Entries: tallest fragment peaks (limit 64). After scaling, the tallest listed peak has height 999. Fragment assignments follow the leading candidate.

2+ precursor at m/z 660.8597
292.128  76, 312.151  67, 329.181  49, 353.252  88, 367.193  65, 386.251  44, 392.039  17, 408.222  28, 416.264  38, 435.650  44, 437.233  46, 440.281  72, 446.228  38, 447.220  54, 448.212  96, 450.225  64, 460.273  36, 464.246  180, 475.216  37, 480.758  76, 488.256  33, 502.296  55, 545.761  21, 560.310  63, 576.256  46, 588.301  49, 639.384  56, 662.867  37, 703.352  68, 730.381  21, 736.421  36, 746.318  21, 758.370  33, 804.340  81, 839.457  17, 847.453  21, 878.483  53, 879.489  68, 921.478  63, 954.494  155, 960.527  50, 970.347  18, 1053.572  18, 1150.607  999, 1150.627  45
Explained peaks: 367.193 [y3], 464.246 [y4], 839.457 [y7], 954.494 [y8], 1053.572 [y9], 1150.607 [y10], 447.220 [y4-NH3], 312.151 [internal-PVD], 475.216 [internal-PVDY], 588.301 [internal-PVDYL]
Likeliest peptide: AVPVDYLVPGYK, near certain
Modifications: none
Chemical formula: C64H97N13O17
Monoisotopic mass: 1319.7125 Da
Mass error: -5.8 ppm
Intensity explained: 49%
Backbone bonds with an ion: 6 of 11

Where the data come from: Proteolysis was carried out with trypsin.